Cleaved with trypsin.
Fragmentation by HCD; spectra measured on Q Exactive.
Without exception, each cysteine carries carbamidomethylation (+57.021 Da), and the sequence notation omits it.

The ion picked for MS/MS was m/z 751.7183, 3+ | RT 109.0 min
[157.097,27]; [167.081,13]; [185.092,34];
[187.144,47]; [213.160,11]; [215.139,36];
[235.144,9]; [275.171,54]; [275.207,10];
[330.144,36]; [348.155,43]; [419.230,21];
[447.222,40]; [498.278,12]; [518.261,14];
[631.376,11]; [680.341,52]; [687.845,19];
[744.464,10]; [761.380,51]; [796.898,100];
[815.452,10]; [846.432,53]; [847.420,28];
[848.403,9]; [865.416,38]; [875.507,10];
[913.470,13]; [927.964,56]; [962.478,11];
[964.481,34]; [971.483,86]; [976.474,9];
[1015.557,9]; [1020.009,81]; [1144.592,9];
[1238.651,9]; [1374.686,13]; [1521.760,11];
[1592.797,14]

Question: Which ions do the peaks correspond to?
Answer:
| m/z | ion |
|---|---|
| 275.171 | y3 +GAK |
| 447.222 | y5 +GD |
| 1015.557 | y10 |
| 1144.592 | y11 +E |
| 1374.686 | y13 +TE |
| 687.845 | y13++ |
| 1521.760 | y14 +F |
| 761.380 | y14++ |
| 1592.797 | y15 +A |
| 796.898 | y15++ |
| 846.432 | y16++ +V |
| 927.964 | y17++ +Y |
| 971.483 | y18++ +S |
| 1020.009 | y19++ +P |
| 680.341 | y19+++ |
| 215.139 | b2 +IT |
| 847.420 | b15++ |
| 962.478 | y18-H2O++ |
| 187.144 | a2 |
| 157.097 | int PS-CO |
| 167.081 | int PS-H2O |
| 185.092 | int PS |
| 330.144 | int PSY-H2O |
| 348.155 | int PSY |
| 419.230 | int VAFT |
| 518.261 | int PSYVA |

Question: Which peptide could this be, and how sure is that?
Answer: {"ITPSYVAFTEEGERLIGDGAK": "99%"}